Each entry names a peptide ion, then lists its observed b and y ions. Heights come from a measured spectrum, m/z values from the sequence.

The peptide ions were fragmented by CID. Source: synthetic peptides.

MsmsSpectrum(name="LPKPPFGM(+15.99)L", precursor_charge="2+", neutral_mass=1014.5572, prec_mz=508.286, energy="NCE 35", mz=np.array([451.744, 677.333, 805.428, 442.739, 902.480, 339.239, 211.144, 680.413, 737.434, 336.159]), ab=np.array([100.0, 25.0, 17.0, 11.0, 11.0, 9.0, 4.0, 3.0, 2.0, 1.0]), ion=["y(8)^2", "y(6)", "y(7)", "b(8)^2", "y(8)", "b(3)", "b(2)", "b(6)", "b(7)", "y(3)"])

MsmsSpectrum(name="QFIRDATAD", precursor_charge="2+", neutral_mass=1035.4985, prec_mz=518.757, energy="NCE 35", mz=np.array([452.238, 648.295, 205.082, 492.194, 832.431, 416.719, 761.379, 731.383, 306.130, 377.167, 660.346, 454.727, 276.134, 389.218, 330.677, 381.193, 545.319, 903.468, 366.195, 324.651, 908.447]), ab=np.array([100.0, 100.0, 45.5, 45.5, 45.5, 42.4, 42.4, 27.3, 21.2, 21.2, 21.2, 18.2, 15.1, 15.1, 12.1, 12.1, 9.1, 9.1, 6.1, 3.0, 3.0]), ion=["b(8)^2", "y(6)", "y(2)", "y(5)", "b(7)", "b(7)^2", "y(7)", "b(6)", "y(3)", "y(4)", "b(5)", "y(8)^2", "b(2)", "b(3)", "b(5)^2", "y(7)^2", "b(4)", "b(8)", "b(6)^2", "y(6)^2", "y(8)"])

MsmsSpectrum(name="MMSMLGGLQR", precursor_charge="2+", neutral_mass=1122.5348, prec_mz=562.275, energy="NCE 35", mz=np.array([530.305, 861.461, 643.389, 594.245, 473.283, 263.088, 774.429, 350.120, 303.178, 651.266, 496.754, 949.430, 992.502, 481.161, 416.262, 431.234, 821.372, 175.119, 708.288]), ab=np.array([100.0, 83.0, 36.0, 25.0, 22.0, 18.0, 15.0, 10.0, 7.0, 7.0, 6.0, 6.0, 6.0, 5.0, 4.0, 4.0, 4.0, 2.0, 2.0]), ion=["y(5)", "y(8)", "y(6)", "b(5)", "y(4)", "b(2)", "y(7)", "b(3)", "y(2)", "b(6)", "y(9)^2", "b(9)", "y(9)", "b(4)", "y(3)", "y(8)^2", "b(8)", "y(1)", "b(7)"])

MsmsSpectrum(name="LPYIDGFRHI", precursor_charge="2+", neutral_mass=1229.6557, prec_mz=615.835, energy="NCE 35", mz=np.array([559.293, 744.379, 550.288, 629.352, 510.767, 857.463, 602.318, 1020.526, 374.207, 487.292, 572.330, 962.509, 425.262, 211.144, 269.161, 372.693, 429.235, 481.758, 1117.579, 1099.568]), ab=np.array([100.0, 28.0, 24.0, 24.0, 18.0, 15.0, 14.0, 13.0, 12.0, 5.0, 5.0, 5.0, 4.0, 3.0, 2.0, 2.0, 2.0, 2.0, 2.0, 1.0]), ion=["y(9)^2", "y(6)", "b(9)^2", "y(5)", "y(8)^2", "y(7)", "b(5)", "y(8)", "b(3)", "b(4)", "y(4)", "b(8)", "y(3)", "b(2)", "y(2)", "y(6)^2", "y(7)^2", "b(8)^2", "y(9)", "b(9)"])

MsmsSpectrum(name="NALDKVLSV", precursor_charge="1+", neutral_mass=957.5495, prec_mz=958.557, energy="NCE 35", mz=np.array([754.446, 641.362, 841.478, 542.293, 414.198, 545.366, 660.393, 299.171, 773.477, 844.514]), ab=np.array([100.0, 81.0, 62.0, 15.0, 10.0, 8.0, 7.0, 5.0, 5.0, 2.0]), ion=["b(7)", "b(6)", "b(8)", "b(5)", "b(4)", "y(5)", "y(6)", "b(3)", "y(7)", "y(8)"])

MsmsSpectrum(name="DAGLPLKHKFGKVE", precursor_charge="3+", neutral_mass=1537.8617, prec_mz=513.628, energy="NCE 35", mz=np.array([591.853, 676.906, 244.093, 579.314, 480.785, 187.071, 357.177, 422.737, 696.411, 432.245, 648.395, 354.208, 646.877, 844.468, 554.319, 582.830, 486.785, 707.409, 543.327, 695.409, 247.129]), ab=np.array([100.0, 65.0, 24.0, 13.0, 11.0, 9.0, 8.0, 7.0, 7.0, 6.0, 6.0, 5.0, 5.0, 5.0, 4.0, 4.0, 3.0, 3.0, 2.0, 2.0, 1.0]), ion=["y(10)^2", "y(12)^2", "b(3)", "y(5)", "b(9)^2", "b(2)", "b(4)", "y(7)^2", "b(13)^2", "y(4)", "y(11)^2", "y(6)^2", "b(12)^2", "y(7)", "b(10)^2", "b(11)^2", "y(8)^2", "y(6)", "y(9)^2", "b(7)", "y(2)"])

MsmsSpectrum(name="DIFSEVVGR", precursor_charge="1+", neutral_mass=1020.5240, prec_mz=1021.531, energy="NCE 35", mz=np.array([906.504, 430.277, 691.330, 793.420, 646.352, 376.187, 463.219, 592.261, 331.209, 559.320, 790.398]), ab=np.array([100.0, 12.0, 7.0, 5.0, 4.0, 3.0, 3.0, 3.0, 2.0, 2.0, 2.0]), ion=["y(8)", "y(4)", "b(6)", "y(7)", "y(6)", "b(3)", "b(4)", "b(5)", "y(3)", "y(5)", "b(7)"])

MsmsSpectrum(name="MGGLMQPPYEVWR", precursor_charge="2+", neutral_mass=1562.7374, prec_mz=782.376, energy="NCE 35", mz=np.array([946.478, 618.274, 1074.537, 1205.577, 490.215, 359.175, 849.425, 1203.554, 246.091, 361.198, 460.267, 473.743, 589.309, 1104.485, 715.327, 975.443, 1389.633]), ab=np.array([100.0, 28.0, 14.0, 7.0, 6.0, 4.0, 3.0, 3.0, 2.0, 2.0, 2.0, 2.0, 2.0, 2.0, 1.0, 1.0, 1.0]), ion=["y(7)", "b(6)", "y(8)", "y(9)", "b(5)", "b(4)", "y(6)", "b(11)", "b(3)", "y(2)", "y(3)", "y(7)^2", "y(4)", "b(10)", "b(7)", "b(9)", "b(12)"])

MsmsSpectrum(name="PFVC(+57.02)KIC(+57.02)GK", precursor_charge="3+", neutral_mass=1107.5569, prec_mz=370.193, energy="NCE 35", mz=np.array([506.259, 432.725, 364.165, 477.249, 245.128, 383.191, 605.344, 239.128, 344.197, 504.228, 765.375, 632.323, 204.134, 147.113, 303.176, 316.665, 453.222, 481.733]), ab=np.array([100.0, 87.0, 37.0, 18.0, 15.0, 15.0, 7.0, 6.0, 5.0, 5.0, 5.0, 4.0, 3.0, 2.0, 2.0, 2.0, 2.0, 2.0]), ion=["y(8)^2", "y(7)^2", "y(3)", "y(4)", "b(2)", "y(6)^2", "y(5)", "y(4)^2", "b(3)", "b(4)", "y(6)", "b(5)", "y(2)", "y(1)", "y(5)^2", "b(5)^2", "b(7)^2", "b(8)^2"])

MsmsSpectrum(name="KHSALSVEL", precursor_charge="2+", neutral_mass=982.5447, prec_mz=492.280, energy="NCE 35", mz=np.array([426.732, 723.415, 537.314, 852.457, 261.145, 362.211, 447.245, 624.346, 353.193, 266.161, 360.213, 424.230, 560.329, 718.398, 312.677, 428.232, 631.366]), ab=np.array([100.0, 32.0, 16.0, 16.0, 8.0, 8.0, 7.0, 7.0, 6.0, 5.0, 4.0, 3.0, 3.0, 3.0, 2.0, 2.0, 2.0]), ion=["b(8)^2", "b(7)", "b(5)", "b(8)", "y(2)", "b(7)^2", "y(4)", "b(6)", "b(3)", "b(2)", "y(3)", "b(4)", "y(5)", "y(7)", "b(6)^2", "y(8)^2", "y(6)"])

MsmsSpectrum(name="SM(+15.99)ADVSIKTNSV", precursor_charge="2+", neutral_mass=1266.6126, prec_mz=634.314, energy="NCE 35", mz=np.array([748.420, 548.304, 520.207, 1033.552, 575.774, 847.488, 421.139, 661.388, 962.515, 235.075, 720.323, 607.239, 848.418, 1063.509, 306.112, 532.258, 949.466, 420.209, 205.118, 475.237, 517.280, 590.798, 319.161, 374.714, 1150.541]), ab=np.array([100.0, 67.0, 45.0, 42.0, 29.0, 26.0, 25.0, 25.0, 20.0, 18.0, 18.0, 16.0, 15.0, 11.0, 10.0, 8.0, 7.0, 6.0, 4.0, 3.0, 3.0, 3.0, 2.0, 1.0, 1.0]), ion=["y(7)", "y(5)", "b(5)", "y(10)", "b(11)^2", "y(8)", "b(4)", "y(6)", "y(9)", "b(2)", "b(7)", "b(6)", "b(8)", "b(10)", "b(3)", "b(10)^2", "b(9)", "y(4)", "y(2)", "b(9)^2", "y(10)^2", "y(11)^2", "y(3)", "y(7)^2", "b(11)"])